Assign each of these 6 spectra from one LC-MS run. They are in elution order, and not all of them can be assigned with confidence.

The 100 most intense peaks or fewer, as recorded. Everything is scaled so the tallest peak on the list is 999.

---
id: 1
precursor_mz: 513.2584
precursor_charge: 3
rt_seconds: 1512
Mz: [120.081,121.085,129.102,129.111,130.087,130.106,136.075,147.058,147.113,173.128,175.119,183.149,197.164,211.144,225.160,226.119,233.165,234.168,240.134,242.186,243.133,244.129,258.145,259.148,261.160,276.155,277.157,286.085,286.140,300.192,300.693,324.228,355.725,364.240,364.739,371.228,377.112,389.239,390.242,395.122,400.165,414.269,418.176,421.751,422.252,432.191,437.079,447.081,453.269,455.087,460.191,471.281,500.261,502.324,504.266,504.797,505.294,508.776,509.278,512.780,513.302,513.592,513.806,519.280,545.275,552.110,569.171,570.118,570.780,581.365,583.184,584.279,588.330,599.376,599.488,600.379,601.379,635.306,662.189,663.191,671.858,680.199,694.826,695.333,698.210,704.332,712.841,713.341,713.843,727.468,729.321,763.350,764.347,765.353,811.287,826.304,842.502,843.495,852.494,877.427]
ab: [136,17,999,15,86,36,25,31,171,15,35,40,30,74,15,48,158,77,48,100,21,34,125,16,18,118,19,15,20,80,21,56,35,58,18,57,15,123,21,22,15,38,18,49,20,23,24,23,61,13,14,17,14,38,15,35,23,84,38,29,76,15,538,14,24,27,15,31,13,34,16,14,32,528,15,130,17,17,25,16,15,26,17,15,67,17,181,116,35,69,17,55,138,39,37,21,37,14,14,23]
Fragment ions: 129.10 y1-H2O, 599.38 y5, 712.84 y11++, 147.11 y1, 600.38 y5 13C, 258.15 y2-H2O, 389.24 y3, 276.16 y2, 713.34 y11++ 13C, 242.19 b2, 130.09 y1-NH3, 508.78 y8++, 300.19 y5++, 211.14 PL internal, 727.47 y6, 453.27 PLLE internal, 364.24 y6++, 371.23 b3, 324.23 PLL internal, 421.75 y7++, 183.15 PL-CO internal, 502.32 y4, 509.28 y8++ 13C, 811.29 b6, 842.50 y7, 130.11 y1-H2O 13C, 355.73 y6-NH3++, 713.84 y11++ 13C2, 581.37 y5-H2O, 244.13 DK internal, 570.12 EC[Trioxidation]C[Propionamide]D internal, 437.08 EC[Trioxidation]C[Propionamide]-H2O internal, 300.69 y5++ 13C, 243.13 LE internal, 390.24 y3 13C, 422.25 y7++ 13C, 277.16 y2 13C, 418.18 C[Propionamide]DK internal, 364.74 y6++ 13C, 704.33 y11-NH3++, 601.38 y5 13C2, 259.15 y2-H2O 13C, 583.18 KEC[Trioxidation]C[Propionamide] internal, 569.17 C[Trioxidation]C[Propionamide]DK internal, 225.16 b2-NH3, 500.26 y8-NH3++, 584.28 y9++, 455.09 EC[Trioxidation]C[Propionamide] internal
Proposed sequence: LKEC[Trioxidation]C[Propionamide]DKPLLEK (prob. 90%)
Modified residues: trioxidation on C4 and propionamide on C5
Chemical formula: C64H112N16O23S2
Monoisotopic mass: 1536.7528 Da
Cleavages seen: 11 of 11
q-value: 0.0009
Measured neutral mass: 1536.753 Da

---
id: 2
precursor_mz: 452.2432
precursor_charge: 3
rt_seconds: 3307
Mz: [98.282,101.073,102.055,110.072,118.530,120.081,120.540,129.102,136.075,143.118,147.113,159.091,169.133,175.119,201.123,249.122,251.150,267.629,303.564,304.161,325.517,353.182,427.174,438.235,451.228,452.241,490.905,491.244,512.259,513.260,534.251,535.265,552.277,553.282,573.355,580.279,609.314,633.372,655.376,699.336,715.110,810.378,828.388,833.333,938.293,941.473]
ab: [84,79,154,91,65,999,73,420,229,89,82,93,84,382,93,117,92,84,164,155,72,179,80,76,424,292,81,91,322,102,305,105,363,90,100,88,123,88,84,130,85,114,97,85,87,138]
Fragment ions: 120.08 Imm-F, 175.12 y1, 552.28 y4, 304.16 y2, 102.06 Imm-E, 941.47 y7, 810.38 y6-H2O, 828.39 y6, 553.28 y4 13C, 655.38 b6
Proposed sequence: NGLKIEFTFER selected as M+1 (prob. 99%)
Modified residues: none
Chemical formula: C62H96N16O18
Monoisotopic mass: 1352.7089 Da
Cleavages seen: 6 of 10
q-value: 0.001
Measured neutral mass: 1353.708 Da (M+1 peak)

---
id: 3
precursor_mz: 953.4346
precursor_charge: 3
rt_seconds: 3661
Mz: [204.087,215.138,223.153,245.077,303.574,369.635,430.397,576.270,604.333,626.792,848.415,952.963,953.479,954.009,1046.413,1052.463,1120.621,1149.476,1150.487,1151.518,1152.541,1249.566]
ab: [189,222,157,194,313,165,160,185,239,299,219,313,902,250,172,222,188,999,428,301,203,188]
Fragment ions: 1149.48 y10, 1150.49 y10 13C, 1151.52 b10, 626.79 b11++, 604.33 y5, 215.14 TL internal, 1052.46 b9, 848.42 y7, 245.08 DE internal, 576.27 b10++
Proposed sequence: RFPGNM[Oxidation]EGFVTLDEVGDEEDSELQK selected as M+1 (prob. 75%); else RFP[Oxidation]GNMEGFVTLDEVGDEEDSELQK selected as M+1 (prob. 15%)
Measured neutral mass: 2857.282 Da (M+1 peak)

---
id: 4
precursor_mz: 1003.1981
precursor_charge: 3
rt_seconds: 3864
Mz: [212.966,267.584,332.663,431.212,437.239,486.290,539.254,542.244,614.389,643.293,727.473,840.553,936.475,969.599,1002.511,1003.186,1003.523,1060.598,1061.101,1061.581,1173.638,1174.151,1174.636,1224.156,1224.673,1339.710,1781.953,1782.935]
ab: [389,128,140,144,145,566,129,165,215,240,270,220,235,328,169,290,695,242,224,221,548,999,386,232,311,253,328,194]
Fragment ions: 486.29 y4, 1173.64 y20++, 1781.95 y15, 969.60 y8, 727.47 y6, 1060.60 y18++, 643.29 b6-H2O, 1224.16 y21++, 1061.10 y18++ 13C, 840.55 y7, 614.39 y5, 542.24 b5-H2O, 437.24 PEPL internal, 431.21 b4
Proposed sequence: SLETETPEPLKPTEEENLEILKPLEK selected as M+1 (prob. 90%)
Modified residues: none
Chemical formula: C133H220N30O48
Monoisotopic mass: 3005.5696 Da
Cleavages seen: 10 of 25
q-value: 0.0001
Measured neutral mass: 3006.572 Da (M+1 peak)

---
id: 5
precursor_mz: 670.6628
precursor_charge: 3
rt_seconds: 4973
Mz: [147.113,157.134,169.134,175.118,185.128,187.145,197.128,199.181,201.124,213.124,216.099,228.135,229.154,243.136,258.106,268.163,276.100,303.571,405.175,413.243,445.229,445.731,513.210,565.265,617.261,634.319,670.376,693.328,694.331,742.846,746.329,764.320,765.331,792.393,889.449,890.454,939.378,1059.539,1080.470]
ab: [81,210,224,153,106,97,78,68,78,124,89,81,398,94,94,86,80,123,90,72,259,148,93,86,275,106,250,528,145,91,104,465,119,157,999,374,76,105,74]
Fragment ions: 889.45 y8, 693.33 y6, 764.32 b6, 890.45 y8 13C, 617.26 b5, 445.23 y8++, 169.13 PV-CO internal, 792.39 y7, 175.12 y1, 445.73 y8++ 13C, 694.33 y6 13C, 213.12 b2, 185.13 a2, 746.33 b6-H2O, 258.11 QE internal, 405.18 QEF internal, 565.27 y4, 228.14 VGA internal, 276.10 M[Oxidation]Q internal, 197.13 PV internal
Proposed sequence: [Formyl]-LAM[Oxidation]QEFMILPVGAENFR (prob. 85%)
Modified residues: formylation on the N-terminus and oxidation on M3
Chemical formula: C90H140N22O26S2
Monoisotopic mass: 2008.9751 Da
Cleavages seen: 8 of 16
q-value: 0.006
Measured neutral mass: 2008.967 Da

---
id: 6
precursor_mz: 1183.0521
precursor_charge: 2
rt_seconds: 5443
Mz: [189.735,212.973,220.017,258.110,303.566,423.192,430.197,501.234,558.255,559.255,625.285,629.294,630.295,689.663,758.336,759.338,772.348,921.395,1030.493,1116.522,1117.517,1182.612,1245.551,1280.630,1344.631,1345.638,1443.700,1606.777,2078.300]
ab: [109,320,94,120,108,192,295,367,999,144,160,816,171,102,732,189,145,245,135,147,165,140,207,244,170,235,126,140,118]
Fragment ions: 629.29 b5, 758.34 y5, 501.23 EKNE internal, 1245.55 y9-H2O, 759.34 y5 13C, 630.30 b5 13C, 258.11 b2
Proposed sequence: QEKNELRDSTEQFQEYYR selected as M+2 (prob. 40%)
Measured neutral mass: 2364.090 Da (M+2 peak)

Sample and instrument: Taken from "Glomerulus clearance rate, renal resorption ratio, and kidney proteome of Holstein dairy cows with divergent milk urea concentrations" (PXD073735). The sample comes from Bos taurus. The sample: strain: German Holstein; material: kidney cortex and medulla; medium: total mixed ration, 15% crude protein. The proteins had been digested by trypsin. Run on Q Exactive HF.